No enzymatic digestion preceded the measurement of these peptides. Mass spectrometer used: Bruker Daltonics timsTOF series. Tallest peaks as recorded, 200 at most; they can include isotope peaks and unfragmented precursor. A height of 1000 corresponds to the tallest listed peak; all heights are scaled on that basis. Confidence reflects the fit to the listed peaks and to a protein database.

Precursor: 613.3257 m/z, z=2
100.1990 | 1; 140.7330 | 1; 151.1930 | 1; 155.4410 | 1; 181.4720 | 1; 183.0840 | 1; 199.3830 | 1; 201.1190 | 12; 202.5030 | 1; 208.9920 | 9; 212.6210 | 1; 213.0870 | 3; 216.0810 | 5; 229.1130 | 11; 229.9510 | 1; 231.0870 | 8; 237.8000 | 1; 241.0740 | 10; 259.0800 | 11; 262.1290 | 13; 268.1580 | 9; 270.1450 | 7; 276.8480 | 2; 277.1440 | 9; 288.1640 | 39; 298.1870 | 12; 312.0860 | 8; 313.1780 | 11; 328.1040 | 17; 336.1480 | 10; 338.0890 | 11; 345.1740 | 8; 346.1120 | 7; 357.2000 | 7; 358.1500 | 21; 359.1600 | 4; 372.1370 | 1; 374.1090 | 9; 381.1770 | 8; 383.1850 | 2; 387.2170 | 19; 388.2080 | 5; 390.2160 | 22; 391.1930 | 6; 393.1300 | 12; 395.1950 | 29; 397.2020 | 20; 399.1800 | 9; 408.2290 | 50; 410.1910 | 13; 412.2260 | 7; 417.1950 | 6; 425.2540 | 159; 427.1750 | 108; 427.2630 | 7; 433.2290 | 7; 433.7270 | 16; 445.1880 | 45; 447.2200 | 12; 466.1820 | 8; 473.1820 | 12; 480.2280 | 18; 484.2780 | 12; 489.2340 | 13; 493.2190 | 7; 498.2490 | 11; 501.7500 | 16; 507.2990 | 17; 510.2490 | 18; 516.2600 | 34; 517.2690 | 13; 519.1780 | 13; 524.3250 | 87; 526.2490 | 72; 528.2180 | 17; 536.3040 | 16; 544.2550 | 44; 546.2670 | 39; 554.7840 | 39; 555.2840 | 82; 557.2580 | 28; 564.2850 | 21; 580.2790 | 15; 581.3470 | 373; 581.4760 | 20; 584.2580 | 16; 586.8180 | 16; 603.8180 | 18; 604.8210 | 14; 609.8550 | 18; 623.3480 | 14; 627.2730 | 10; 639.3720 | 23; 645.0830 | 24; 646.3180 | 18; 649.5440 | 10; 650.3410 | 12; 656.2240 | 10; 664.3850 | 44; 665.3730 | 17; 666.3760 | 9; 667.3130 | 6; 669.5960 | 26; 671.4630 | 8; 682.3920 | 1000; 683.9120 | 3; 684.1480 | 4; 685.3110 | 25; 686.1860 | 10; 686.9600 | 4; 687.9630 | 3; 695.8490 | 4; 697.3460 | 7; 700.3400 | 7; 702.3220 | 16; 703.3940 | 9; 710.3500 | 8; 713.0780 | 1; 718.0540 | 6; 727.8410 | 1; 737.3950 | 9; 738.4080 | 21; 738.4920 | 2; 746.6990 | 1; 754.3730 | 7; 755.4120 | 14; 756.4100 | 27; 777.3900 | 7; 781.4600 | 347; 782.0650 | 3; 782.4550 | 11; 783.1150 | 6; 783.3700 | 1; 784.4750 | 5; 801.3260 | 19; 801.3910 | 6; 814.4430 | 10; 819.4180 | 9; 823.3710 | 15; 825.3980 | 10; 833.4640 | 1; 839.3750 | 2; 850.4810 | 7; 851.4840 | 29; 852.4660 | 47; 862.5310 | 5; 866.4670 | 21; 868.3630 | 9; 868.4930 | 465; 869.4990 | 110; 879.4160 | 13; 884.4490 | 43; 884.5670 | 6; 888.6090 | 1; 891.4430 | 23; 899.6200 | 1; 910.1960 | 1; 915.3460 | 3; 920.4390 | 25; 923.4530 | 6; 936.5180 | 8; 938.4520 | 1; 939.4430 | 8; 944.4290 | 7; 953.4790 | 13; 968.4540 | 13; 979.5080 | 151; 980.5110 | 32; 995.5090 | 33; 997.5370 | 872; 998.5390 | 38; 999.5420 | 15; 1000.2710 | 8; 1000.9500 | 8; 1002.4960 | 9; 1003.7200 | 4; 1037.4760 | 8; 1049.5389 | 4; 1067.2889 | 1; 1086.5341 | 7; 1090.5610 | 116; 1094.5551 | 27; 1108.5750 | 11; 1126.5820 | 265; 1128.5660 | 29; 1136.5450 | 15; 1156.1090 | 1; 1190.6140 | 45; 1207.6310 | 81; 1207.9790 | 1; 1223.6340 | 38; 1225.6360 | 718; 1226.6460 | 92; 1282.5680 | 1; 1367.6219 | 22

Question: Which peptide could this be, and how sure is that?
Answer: VEESVTGVHRL
Probability correct: 99%
Competing matches: none

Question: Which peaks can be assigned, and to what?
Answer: 201.1190 is a2, 229.1130 is b2, 345.1740 is SVTG internal, 395.1950 is TGVH internal, 408.2290 is y3-NH3, 417.1950 is a4, 425.2540 is y3, 427.1750 is b4-H2O, 445.1880 is b4, 507.2990 is y4-NH3, 516.2600 is a5, 517.2690 is a5 13C, 524.3250 is y4, 526.2490 is b5-H2O, 544.2550 is b5, 554.7840 is y10-H2O++, 555.2840 is y10-NH3++, 581.3470 is y5, 664.3850 is y6-H2O, 665.3730 is y6-NH3, 666.3760 is y6-NH3 13C, 682.3920 is y6, 702.3220 is b7, 781.4600 is y7, 782.4550 is y7 13C, 783.3700 is b8-H2O, 801.3910 is b8, 850.4810 is y8-H2O, 868.4930 is y8, 869.4990 is y8 13C, 920.4390 is b9-H2O, 938.4520 is b9, 979.5080 is y9-H2O, 980.5110 is y9-H2O 13C, 997.5370 is y9, 998.5390 is y9 13C, 999.5420 is y9 13C2, 1094.5551 is b10, 1108.5750 is y10-H2O, 1126.5820 is y10, 1225.6360 is prec, 1226.6460 is prec 13C

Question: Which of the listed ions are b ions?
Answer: b2, b4, b5, b7, b8, b9 and b10.

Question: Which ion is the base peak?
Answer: Ion y6 is the peak at m/z 682.3920: the last 6 residues (TGVHRL), charge 1+.

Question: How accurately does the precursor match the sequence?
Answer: The deviation from the calculated m/z of 613.3304 is -7.7 ppm.

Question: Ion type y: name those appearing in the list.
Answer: y3, y4, y5, y6, y7, y8, y9 and y10.